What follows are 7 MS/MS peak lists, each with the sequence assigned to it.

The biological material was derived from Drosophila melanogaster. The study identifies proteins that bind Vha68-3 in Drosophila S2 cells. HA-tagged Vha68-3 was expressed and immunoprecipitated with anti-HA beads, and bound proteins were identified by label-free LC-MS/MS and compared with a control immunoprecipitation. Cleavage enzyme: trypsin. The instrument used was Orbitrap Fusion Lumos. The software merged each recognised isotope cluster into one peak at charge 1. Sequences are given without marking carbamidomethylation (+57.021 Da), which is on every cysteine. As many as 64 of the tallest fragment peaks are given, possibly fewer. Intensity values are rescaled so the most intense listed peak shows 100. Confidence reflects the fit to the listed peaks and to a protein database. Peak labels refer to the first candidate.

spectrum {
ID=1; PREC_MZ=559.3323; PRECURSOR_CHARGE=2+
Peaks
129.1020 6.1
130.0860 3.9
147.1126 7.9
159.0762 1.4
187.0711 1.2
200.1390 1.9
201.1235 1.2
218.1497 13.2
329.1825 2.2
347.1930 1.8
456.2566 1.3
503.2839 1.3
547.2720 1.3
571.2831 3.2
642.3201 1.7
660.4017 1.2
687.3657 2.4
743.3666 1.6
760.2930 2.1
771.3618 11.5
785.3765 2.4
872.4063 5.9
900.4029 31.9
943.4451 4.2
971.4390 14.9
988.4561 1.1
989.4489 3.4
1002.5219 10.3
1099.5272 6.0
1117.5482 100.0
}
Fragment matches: y(1) at 147.1126; y(1)-18 at 129.1020; y(1)-17 at 130.0860; b(2) at 201.1235; y(6) at 660.4017
Best candidate: LSSGIITGNKK
Est. probability: 0.90
Precursor mass error: -0.2 ppm
Backbone bonds with an ion: 3 of 10

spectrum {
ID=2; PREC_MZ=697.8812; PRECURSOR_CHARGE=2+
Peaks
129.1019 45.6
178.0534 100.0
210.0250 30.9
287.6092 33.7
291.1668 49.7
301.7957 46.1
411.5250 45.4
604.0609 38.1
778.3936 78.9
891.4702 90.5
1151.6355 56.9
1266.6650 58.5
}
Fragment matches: y(9) at 891.4702; y(8) at 778.3936; y(12) at 1266.6650; y(11) at 1151.6355; y(3) at 291.1668; y(1)-18 at 129.1019
Best candidate: KDFLLTGLSESGK
Est. probability: 0.90
Precursor mass error: +1.8 ppm
Backbone bonds with an ion: 5 of 12

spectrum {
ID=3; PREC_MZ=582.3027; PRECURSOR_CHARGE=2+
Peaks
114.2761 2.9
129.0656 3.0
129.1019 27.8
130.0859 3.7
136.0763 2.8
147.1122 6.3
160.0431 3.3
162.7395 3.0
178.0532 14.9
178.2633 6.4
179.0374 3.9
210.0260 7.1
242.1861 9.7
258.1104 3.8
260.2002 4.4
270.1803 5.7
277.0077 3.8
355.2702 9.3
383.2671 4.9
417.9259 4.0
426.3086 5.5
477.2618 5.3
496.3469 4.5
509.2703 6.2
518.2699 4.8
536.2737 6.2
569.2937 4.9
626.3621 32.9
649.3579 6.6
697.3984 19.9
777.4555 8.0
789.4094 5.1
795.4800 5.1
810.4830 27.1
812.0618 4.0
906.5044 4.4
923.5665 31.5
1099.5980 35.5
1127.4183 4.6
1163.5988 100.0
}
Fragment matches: p at 1163.5988; y(1)-18 at 129.1019; y(2)-18 at 242.1861; y(6) at 777.4555; y(5) at 649.3579; y(1) at 147.1122; y(4) at 536.2737; y(8)-18^2 at 509.2703; y(8)^2 at 518.2699; y(7) at 906.5044; y(2) at 260.2002; b(3) at 258.1104; y(1)-17 at 130.0859; b(2) at 129.0656
Best candidate: GAEEKLEM(ox)IK
Est. probability: 0.90
Precursor mass error: +0.4 ppm
Backbone bonds with an ion: 7 of 9

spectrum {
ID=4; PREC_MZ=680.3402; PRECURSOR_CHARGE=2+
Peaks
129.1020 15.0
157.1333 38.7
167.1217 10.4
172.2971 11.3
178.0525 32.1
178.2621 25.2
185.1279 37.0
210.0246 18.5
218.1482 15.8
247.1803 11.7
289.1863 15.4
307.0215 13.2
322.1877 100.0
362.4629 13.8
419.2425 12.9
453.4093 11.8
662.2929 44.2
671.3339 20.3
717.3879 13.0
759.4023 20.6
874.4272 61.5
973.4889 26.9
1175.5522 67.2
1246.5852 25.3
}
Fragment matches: y(11) at 1175.5522; y(8) at 874.4272; a(2) at 157.1333; b(2) at 185.1279; y(9) at 973.4889; y(12) at 1246.5852; y(7) at 759.4023; p-18^2 at 671.3339; y(2) at 218.1482; y(3) at 289.1863; y(1)-18 at 129.1020
Best candidate: IASDVDNNEIAAK
Est. probability: 0.99
Precursor mass error: -1.4 ppm
Backbone bonds with an ion: 7 of 12

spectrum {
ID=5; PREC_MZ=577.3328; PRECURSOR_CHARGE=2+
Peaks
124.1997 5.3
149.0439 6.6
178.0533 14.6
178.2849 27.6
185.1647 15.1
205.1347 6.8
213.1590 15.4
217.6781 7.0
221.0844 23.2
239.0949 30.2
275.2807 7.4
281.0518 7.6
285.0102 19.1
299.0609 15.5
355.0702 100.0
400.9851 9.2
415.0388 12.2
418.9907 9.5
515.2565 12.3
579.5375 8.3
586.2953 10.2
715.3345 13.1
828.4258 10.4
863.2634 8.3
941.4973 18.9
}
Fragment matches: y(9) at 941.4973; b(2) at 213.1590; a(2) at 185.1647; y(7) at 715.3345; y(5) at 515.2565; y(8) at 828.4258; y(6) at 586.2953
Best candidate: VLLLEAGGPER
Est. probability: 0.99
Precursor mass error: +0.7 ppm
Backbone bonds with an ion: 5 of 10

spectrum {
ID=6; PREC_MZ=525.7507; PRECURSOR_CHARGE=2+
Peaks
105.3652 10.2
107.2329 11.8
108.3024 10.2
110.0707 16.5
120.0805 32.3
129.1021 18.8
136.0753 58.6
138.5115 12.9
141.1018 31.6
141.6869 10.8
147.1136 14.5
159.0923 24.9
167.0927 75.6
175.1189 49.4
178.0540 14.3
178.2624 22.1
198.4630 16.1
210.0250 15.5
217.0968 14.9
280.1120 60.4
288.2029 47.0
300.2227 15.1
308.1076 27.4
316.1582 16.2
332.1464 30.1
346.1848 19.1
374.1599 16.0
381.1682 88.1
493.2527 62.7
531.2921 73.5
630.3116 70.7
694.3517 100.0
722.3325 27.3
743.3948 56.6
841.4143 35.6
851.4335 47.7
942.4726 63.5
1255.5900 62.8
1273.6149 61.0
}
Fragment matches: y(5) at 630.3116; y(4) at 493.2527; a(2) at 280.1120; y(6) at 743.3948; y(1) at 175.1189; F immonium at 120.0805; b(2) at 308.1076; y(3) at 346.1848; H immonium at 110.0707
Best candidate: CFLHFGNR
Est. probability: 0.98
Precursor mass error: +0.3 ppm
Backbone bonds with an ion: 5 of 7

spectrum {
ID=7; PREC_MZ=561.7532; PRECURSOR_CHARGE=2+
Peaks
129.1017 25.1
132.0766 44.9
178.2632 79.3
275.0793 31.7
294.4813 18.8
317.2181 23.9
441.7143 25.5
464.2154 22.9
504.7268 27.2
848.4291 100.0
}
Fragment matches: y(8) at 848.4291; b(2) at 275.0793; y(9)^2 at 504.7268; y(1)-18 at 129.1017; y(3) at 317.2181
Best candidate: NCSGSYHGLK
Est. probability: 0.90
Precursor mass error: -0.5 ppm
Backbone bonds with an ion: 3 of 9